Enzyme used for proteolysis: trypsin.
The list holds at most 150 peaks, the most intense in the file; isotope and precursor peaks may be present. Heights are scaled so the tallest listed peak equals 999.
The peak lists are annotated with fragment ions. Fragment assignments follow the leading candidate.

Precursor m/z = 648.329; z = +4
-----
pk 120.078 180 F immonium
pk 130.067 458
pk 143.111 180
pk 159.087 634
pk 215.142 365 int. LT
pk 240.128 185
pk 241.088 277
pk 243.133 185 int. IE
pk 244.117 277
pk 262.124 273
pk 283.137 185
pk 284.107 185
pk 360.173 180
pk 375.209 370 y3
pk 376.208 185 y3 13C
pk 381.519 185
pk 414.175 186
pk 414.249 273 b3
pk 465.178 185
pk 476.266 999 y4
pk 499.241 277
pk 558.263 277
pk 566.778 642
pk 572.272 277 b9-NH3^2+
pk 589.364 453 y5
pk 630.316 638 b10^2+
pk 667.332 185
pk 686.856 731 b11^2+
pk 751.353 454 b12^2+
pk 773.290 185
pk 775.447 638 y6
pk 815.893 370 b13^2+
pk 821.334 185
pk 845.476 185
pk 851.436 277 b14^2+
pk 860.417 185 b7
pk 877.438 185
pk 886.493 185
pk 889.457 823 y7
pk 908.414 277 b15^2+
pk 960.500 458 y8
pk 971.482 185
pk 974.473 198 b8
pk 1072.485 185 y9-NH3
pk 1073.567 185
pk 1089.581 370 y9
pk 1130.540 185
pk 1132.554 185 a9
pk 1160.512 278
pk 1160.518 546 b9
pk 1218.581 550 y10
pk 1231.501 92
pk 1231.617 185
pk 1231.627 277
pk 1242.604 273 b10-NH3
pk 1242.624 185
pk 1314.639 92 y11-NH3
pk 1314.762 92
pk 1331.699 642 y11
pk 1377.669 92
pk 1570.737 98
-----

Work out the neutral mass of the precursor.
That works out to 2589.287 Da: (m/z − 1.00728) × 4.

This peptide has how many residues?
Peptide length = 21 residues.

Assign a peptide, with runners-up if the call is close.
RKEPSFDNWVIEEANWLTLDK (very strong)

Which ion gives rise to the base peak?
m/z 476.266 is assigned as y4, that is, the last 4 residues (TLDK), charge 1+.

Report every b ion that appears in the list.
b3, b7, b8, b9, b10, b11, b12, b13, b14 and b15.